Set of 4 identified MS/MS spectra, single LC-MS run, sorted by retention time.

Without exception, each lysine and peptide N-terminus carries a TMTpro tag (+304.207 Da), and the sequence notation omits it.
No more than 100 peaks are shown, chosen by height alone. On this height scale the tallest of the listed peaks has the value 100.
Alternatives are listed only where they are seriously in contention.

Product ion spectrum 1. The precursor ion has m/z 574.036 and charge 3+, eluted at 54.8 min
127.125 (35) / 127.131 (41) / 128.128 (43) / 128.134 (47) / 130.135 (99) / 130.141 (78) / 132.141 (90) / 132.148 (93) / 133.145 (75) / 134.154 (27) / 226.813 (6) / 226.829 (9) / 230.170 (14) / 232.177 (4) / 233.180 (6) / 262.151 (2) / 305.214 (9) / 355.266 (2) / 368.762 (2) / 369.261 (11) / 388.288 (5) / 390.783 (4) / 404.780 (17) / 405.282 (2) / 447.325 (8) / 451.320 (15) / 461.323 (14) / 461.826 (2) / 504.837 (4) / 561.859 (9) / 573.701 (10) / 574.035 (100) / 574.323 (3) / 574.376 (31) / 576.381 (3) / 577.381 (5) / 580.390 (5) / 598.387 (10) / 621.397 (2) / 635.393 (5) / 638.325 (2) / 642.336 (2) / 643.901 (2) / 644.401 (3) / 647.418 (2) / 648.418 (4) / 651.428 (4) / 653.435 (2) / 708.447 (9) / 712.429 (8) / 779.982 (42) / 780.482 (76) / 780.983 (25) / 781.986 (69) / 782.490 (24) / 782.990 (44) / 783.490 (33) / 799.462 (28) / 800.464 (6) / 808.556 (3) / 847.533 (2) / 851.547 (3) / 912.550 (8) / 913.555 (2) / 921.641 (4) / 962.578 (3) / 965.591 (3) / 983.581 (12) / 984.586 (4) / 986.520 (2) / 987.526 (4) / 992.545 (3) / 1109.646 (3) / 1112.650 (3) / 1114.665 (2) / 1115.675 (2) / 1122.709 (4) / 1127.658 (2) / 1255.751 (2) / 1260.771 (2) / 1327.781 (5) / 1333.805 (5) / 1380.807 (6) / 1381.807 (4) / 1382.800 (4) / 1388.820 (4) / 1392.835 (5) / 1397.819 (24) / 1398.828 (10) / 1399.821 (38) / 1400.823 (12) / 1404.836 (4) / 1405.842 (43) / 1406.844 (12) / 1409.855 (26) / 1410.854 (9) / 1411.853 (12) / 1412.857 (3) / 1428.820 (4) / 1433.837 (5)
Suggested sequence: KAISNFK
Confidence: almost certain, 99%
Peak assignments:
| m/z | ion |
|---|---|
| 451.320 | y(1)+ +K |
| 598.387 | y(2)+ +F |
| 712.429 | y(3)+ +N |
| 799.462 | y(4)+ +S |
| 912.550 | y(5)+ +I |
| 983.581 | y(6)+ +A |
| 369.261 | b(1)++ +K |
| 808.556 | b(2)+ +A |
| 404.780 | b(2)++ |
| 921.641 | b(3)+ +I |
| 461.323 | b(3)++ |
| 504.837 | b(4)++ +S |
| 1122.709 | b(5)+ +N |
| 561.859 | b(5)++ |
| 635.393 | b(6)++ +F |
| 574.035 | precursor+++ |
| 305.214 | cleaved tag |
| 127.125 | tag reporter |
| 127.131 | tag reporter |
| 128.128 | tag reporter |
| 128.134 | tag reporter |
| 130.135 | tag reporter |
| 130.141 | tag reporter |
| 132.141 | tag reporter |
| 132.148 | tag reporter |
| 133.145 | tag reporter |
| 134.154 | tag reporter |
| 405.282 | b(2)++ M+1 |
| 461.826 | b(3)++ M+1 |
| 800.464 | y(4)+ M+1 |
| 913.555 | y(5)+ M+1 |
| 984.586 | y(6)+ M+1 |

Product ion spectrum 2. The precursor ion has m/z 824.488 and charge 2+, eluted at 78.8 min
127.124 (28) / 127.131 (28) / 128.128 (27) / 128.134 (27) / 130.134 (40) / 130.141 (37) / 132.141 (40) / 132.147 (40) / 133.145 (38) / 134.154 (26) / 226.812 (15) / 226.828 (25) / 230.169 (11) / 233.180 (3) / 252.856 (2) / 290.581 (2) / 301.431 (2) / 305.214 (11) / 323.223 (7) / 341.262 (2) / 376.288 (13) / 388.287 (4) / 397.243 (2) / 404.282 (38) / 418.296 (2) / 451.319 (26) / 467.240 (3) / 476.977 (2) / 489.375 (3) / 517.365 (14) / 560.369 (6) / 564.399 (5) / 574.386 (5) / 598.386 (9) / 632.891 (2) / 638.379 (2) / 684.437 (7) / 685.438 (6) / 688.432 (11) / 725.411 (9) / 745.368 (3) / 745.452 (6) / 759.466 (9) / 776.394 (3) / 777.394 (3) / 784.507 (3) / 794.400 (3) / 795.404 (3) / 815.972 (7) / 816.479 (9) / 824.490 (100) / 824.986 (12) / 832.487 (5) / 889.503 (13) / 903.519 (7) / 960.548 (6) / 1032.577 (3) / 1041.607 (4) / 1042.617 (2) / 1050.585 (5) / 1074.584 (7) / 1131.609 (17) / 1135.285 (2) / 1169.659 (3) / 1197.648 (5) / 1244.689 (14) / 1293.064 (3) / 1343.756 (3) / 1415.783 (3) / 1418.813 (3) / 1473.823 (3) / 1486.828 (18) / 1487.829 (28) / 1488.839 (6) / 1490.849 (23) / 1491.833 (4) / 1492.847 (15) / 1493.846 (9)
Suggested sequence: VIGNAGSFFK
Confidence: almost certain, 99%
Peak assignments:
| m/z | ion |
|---|---|
| 451.319 | y(1)+ +K |
| 598.386 | y(2)+ +F |
| 745.452 | y(3)+ +F |
| 832.487 | y(4)+ +S |
| 889.503 | y(5)+ +G |
| 960.548 | y(6)+ +A |
| 1074.584 | y(7)+ +N |
| 1131.609 | y(8)+ +G |
| 1244.689 | y(9)+ +I |
| 404.282 | b(1)+ +V |
| 517.365 | b(2)+ +I |
| 574.386 | b(3)+ +G |
| 688.432 | b(4)+ +N |
| 759.466 | b(5)+ +A |
| 816.479 | b(6)+ +G |
| 903.519 | b(7)+ +S |
| 1050.585 | b(8)+ +F |
| 1197.648 | b(9)+ +F |
| 1032.577 | b(8)-H2O+ |
| 376.288 | a(1)+ |
| 489.375 | a(2)+ |
| 1169.659 | a(9)+ |
| 815.972 | precursor-NH3++ |
| 824.490 | precursor++ |
| 305.214 | cleaved tag |
| 127.124 | tag reporter |
| 127.131 | tag reporter |
| 128.128 | tag reporter |
| 128.134 | tag reporter |
| 130.134 | tag reporter |
| 130.141 | tag reporter |
| 132.141 | tag reporter |
| 132.147 | tag reporter |
| 133.145 | tag reporter |
| 134.154 | tag reporter |
| 824.986 | precursor++ M+1 |

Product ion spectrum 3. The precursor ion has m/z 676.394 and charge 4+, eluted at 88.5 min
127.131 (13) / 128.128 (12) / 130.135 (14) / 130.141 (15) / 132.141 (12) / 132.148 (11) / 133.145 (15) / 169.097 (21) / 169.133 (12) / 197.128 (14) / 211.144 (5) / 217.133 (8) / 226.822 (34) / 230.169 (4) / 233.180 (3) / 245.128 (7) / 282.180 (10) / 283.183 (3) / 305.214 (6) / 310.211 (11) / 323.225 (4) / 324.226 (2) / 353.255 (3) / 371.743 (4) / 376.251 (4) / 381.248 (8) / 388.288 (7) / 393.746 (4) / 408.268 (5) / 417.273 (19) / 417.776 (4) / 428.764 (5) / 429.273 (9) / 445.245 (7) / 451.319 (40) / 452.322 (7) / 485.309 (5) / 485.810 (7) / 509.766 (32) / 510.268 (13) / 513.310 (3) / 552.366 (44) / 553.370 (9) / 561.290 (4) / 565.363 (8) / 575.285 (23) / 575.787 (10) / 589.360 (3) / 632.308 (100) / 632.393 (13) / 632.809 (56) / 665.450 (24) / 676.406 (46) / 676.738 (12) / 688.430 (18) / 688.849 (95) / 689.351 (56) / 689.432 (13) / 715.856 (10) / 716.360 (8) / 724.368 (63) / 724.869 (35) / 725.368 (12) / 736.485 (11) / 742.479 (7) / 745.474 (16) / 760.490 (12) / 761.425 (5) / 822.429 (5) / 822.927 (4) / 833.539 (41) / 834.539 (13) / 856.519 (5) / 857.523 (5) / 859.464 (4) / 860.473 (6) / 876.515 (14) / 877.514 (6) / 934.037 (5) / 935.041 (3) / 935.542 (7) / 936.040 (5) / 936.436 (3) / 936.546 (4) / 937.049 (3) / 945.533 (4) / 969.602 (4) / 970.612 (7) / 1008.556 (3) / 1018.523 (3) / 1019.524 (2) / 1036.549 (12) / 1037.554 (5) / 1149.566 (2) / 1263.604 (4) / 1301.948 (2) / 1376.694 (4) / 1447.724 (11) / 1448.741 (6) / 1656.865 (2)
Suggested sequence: AHTFQEMNLAPVLLPALTK
Confidence: almost certain, 99%
Peak assignments:
| m/z | ion |
|---|---|
| 451.319 | y(1)+ +K |
| 552.366 | y(2)+ +T |
| 665.450 | y(3)+ +L |
| 736.485 | y(4)+ +A |
| 833.539 | y(5)+ +P |
| 417.273 | y(5)++ |
| 376.251 | b(1)+ +A |
| 513.310 | b(2)+ +H |
| 761.425 | b(4)+ +TF |
| 445.245 | b(5)++ +Q |
| 1018.523 | b(6)+ +E |
| 509.766 | b(6)++ |
| 1149.566 | b(7)+ +M |
| 575.285 | b(7)++ |
| 1263.604 | b(8)+ +N |
| 632.308 | b(8)++ |
| 1376.694 | b(9)+ +L |
| 688.849 | b(9)++ |
| 1447.724 | b(10)+ +A |
| 724.368 | b(10)++ |
| 822.429 | b(12)++ +PV |
| 408.268 | y(5)-H2O++ |
| 715.856 | b(10)-NH3++ |
| 485.309 | a(2)+ |
| 169.097 | int AP |
| 169.133 | int PV-CO |
| 197.128 | int PV |
| 211.144 | int LP |
| 282.180 | int LAP |
| 310.211 | int PVL |
| 324.226 | int LLP |
| 381.248 | int LAPV |
| 305.214 | cleaved tag |
| 127.131 | tag reporter |
| 128.128 | tag reporter |
| 130.135 | tag reporter |
| 130.141 | tag reporter |
| 132.141 | tag reporter |
| 132.148 | tag reporter |
| 133.145 | tag reporter |
| 283.183 | int LAP M+1 |
| 417.776 | y(5)++ M+1 |
| 452.322 | y(1)+ M+1 |
| 510.268 | b(6)++ M+1 |
| 553.370 | y(2)+ M+1 |
| 575.787 | b(7)++ M+1 |
| 632.809 | b(8)++ M+1 |
| 689.351 | b(9)++ M+1 |
| 716.360 | b(10)-NH3++ M+1 |
| 724.869 | b(10)++ M+1 |
| 725.368 | b(10)++ M+2 |
| 822.927 | b(12)++ M+1 |
| 834.539 | y(5)+ M+1 |
| 1019.524 | b(6)+ M+1 |

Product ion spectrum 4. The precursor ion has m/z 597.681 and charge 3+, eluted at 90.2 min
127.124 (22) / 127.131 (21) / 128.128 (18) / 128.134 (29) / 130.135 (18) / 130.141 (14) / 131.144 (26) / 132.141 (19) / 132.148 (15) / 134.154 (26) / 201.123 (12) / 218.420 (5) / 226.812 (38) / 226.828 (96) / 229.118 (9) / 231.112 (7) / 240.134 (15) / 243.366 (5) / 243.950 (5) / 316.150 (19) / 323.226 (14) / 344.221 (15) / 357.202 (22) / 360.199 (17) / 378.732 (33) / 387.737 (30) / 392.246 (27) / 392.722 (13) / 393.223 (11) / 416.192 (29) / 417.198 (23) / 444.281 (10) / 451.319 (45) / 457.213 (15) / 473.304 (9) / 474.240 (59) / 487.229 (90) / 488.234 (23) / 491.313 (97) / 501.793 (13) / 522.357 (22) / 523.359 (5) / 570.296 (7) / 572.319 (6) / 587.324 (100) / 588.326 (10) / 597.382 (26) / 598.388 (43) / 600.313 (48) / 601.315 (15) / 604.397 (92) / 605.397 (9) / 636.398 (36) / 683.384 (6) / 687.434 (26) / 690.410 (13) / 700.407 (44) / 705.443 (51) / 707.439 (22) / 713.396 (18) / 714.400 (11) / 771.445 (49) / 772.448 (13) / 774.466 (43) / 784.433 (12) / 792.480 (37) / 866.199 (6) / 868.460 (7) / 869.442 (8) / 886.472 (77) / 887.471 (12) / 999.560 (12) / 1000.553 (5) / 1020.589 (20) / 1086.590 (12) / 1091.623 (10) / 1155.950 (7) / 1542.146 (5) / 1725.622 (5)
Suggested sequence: SVLTSLDAILNGQR
Confidence: almost certain, 99%
Peak assignments:
| m/z | ion |
|---|---|
| 360.199 | y(3)+ +GQR |
| 474.240 | y(4)+ +N |
| 587.324 | y(5)+ +L |
| 700.407 | y(6)+ +I |
| 771.445 | y(7)+ +A |
| 886.472 | y(8)+ +D |
| 999.560 | y(9)+ +L |
| 1086.590 | y(10)+ +S |
| 392.246 | b(1)+ +S |
| 491.313 | b(2)+ +V |
| 604.397 | b(3)+ +L |
| 705.443 | b(4)+ +T |
| 792.480 | b(5)+ +S |
| 1020.589 | b(7)+ +LD |
| 1091.623 | b(8)+ +A |
| 457.213 | y(4)-NH3+ |
| 570.296 | y(5)-NH3+ |
| 683.384 | y(6)-NH3+ |
| 868.460 | y(8)-H2O+ |
| 869.442 | y(8)-NH3+ |
| 473.304 | b(2)-H2O+ |
| 687.434 | b(4)-H2O+ |
| 774.466 | b(5)-H2O+ |
| 201.123 | int SL |
| 229.118 | int LD |
| 316.150 | int SLD |
| 417.198 | int TSLD |
| 127.124 | tag reporter |
| 127.131 | tag reporter |
| 128.128 | tag reporter |
| 128.134 | tag reporter |
| 130.135 | tag reporter |
| 130.141 | tag reporter |
| 131.144 | tag reporter |
| 132.141 | tag reporter |
| 132.148 | tag reporter |
| 134.154 | tag reporter |
| 588.326 | y(5)+ M+1 |
| 605.397 | b(3)+ M+1 |
| 772.448 | y(7)+ M+1 |
| 887.471 | y(8)+ M+1 |

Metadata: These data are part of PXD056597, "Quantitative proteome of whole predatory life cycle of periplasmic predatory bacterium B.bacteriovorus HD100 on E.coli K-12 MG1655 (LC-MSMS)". The sample derives from Bdellovibrio bacteriovorus HD100. Sample conditions: strain: HD100 and K-12 MG1655; material: cell pellet; genotype: wild type; medium: Ca/HEPES buffer. Digestion was done with trypsin. Instrument = Orbitrap Fusion Lumos.